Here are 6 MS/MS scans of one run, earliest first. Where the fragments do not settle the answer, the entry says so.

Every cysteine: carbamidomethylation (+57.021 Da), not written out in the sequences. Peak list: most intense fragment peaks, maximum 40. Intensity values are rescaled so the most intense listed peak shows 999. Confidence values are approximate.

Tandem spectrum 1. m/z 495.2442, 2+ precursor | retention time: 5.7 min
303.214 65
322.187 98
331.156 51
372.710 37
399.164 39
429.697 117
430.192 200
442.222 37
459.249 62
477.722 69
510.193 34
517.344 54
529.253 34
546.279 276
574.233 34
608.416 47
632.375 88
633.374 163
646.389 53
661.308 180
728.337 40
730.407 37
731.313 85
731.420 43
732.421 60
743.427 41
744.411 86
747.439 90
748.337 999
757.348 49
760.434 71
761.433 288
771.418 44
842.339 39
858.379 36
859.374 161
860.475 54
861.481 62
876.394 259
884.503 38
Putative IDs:
* LQSDSHFR (secure, 99%)
Bonds covered: 6 of 7
Assigned peaks: y2+ 322.187, y3+ 459.249, y4+ 546.279, y5+ 661.308, y5++ 331.156, y6+ 748.337, y7+ 876.394, y3-NH3+ 442.222, y4-NH3+ 529.253, y6-NH3+ 731.313, y7-H2O+ 858.379, y7-NH3+ 859.374, y7-H2O++ 429.697, y7-NH3++ 430.192

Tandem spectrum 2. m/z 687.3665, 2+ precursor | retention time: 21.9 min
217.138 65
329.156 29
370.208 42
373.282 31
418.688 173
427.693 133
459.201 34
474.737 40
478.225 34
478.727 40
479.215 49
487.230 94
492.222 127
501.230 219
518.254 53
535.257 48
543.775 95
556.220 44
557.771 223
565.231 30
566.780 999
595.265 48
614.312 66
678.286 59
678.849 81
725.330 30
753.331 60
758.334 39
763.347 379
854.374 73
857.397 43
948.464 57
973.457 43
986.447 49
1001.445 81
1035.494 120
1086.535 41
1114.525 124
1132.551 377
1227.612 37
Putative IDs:
* RGDEHSATFLIK (secure, 99%)
Bonds covered: 7 of 11
Assigned peaks: y3+ 373.282, b3+ 329.156, b5+ 595.265, b7+ 753.331, b8+ 854.374, b8++ 427.693, b9+ 1001.445, b9++ 501.230, b10+ 1114.525, b10++ 557.771, b11+ 1227.612, b11++ 614.312, b8-H2O++ 418.688, b9-H2O++ 492.222, a7+ 725.330, a9+ 973.457, a10+ 1086.535, prec-NH3++ 678.849

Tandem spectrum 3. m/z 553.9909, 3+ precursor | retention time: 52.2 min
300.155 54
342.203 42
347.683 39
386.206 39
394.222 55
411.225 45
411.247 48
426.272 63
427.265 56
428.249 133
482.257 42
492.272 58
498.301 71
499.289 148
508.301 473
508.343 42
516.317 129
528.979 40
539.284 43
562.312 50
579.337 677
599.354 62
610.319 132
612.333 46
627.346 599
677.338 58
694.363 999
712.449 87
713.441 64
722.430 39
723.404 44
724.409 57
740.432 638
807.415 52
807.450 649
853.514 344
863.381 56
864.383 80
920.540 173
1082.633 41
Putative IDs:
* KGEIAQLLIDAPHVR (secure, 99%)
Bonds covered: 9 of 14
Assigned peaks: y3+ 411.247, y4+ 508.301, y5+ 579.337, y6+ 694.363, y6++ 347.683, y7+ 807.450, y8+ 920.540, b4+ 428.249, b5+ 499.289, b6+ 627.346, b7+ 740.432, b8+ 853.514, b8++ 427.265, y3-NH3+ 394.222, y5-NH3+ 562.312, y6-NH3+ 677.338, b4-NH3+ 411.225, b5-NH3+ 482.257, b6-NH3+ 610.319, b7-NH3+ 723.404, a6+ 599.354, internal GEI 300.155, internal LID 342.203, internal IAQL 426.272

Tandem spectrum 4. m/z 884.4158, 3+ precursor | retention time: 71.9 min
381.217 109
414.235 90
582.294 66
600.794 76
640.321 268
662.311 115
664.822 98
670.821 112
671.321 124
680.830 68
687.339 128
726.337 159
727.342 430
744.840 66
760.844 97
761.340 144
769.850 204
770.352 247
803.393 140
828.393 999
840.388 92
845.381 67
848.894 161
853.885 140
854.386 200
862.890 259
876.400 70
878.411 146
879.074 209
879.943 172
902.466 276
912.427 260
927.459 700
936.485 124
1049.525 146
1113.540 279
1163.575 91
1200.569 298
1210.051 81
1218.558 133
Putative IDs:
* SKPTPEYVFNCQSWVTSCVFSK (secure, 99%)
Bonds covered: 14 of 21
Assigned peaks: y3+ 381.217, y6+ 727.342, y7+ 828.393, y8+ 927.459, y9+ 1113.540, y10+ 1200.569, y10++ 600.794, y11++ 664.822, y12++ 744.840, y20++ 1218.558, b4+ 414.235, b6+ 640.321, b7+ 803.393, b8+ 902.466, b9+ 1049.525, b10+ 1163.575, b10++ 582.294, b11++ 662.311, b12++ 726.337, b13++ 769.850, b14++ 862.890, b15++ 912.427, y20-NH3++ 1210.051, b13-H2O++ 760.844, b13-NH3++ 761.340, b14-H2O++ 853.885, b14-NH3++ 854.386, prec-H2O+++ 878.411, internal PTPEYV 687.339, b13++ isotope 770.352

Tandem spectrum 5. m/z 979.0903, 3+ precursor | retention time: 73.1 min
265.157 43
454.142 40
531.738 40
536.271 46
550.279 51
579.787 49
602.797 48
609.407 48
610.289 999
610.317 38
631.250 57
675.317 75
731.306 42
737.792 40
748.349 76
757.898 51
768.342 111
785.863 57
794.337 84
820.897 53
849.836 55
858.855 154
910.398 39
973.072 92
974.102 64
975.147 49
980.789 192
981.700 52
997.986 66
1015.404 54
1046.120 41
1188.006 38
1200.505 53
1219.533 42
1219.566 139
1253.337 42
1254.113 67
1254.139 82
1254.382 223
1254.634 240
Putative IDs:
* KPEDWDDEIDGTWEPPM(ox)IDNPEYK (uncertain, 60%)
* another sequence or form (uncertain, 40%)
Assigned peaks: y4+ 536.271, y10+ 1219.566, y10++ 610.289, b8+ 1015.404, b13++ 794.337, b14++ 858.855, b20++ 1200.505

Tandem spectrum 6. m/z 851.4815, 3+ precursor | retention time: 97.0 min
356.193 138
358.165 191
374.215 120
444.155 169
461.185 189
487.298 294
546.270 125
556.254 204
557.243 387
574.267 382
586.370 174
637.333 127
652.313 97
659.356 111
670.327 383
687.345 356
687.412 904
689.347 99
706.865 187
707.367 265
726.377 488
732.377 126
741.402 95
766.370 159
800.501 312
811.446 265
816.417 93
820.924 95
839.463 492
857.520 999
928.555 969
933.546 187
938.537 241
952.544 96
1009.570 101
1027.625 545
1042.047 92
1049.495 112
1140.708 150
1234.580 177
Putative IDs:
* SMAGNIIPAVATTNAIVAGITVLQAR (probable, 90%)
Bonds covered: 12 of 25
Assigned peaks: y3+ 374.215, y4+ 487.298, y5+ 586.370, y6+ 687.412, y7+ 800.501, y8+ 857.520, y9+ 928.555, y10+ 1027.625, y11+ 1140.708, y19++ 933.546, b5+ 461.185, b6+ 574.267, b7+ 687.345, b5-NH3+ 444.155, b6-H2O+ 556.254, b6-NH3+ 557.243, b7-NH3+ 670.327, a6+ 546.270, a7+ 659.356, internal AGNI 356.193

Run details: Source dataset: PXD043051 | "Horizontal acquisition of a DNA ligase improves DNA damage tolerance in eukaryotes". Biological source: Adineta vaga. Sample details: material: whole animal soluble protein extract. Proteolysis was carried out with trypsin. The mass spectrometer used for acquisition was timsTOF Pro.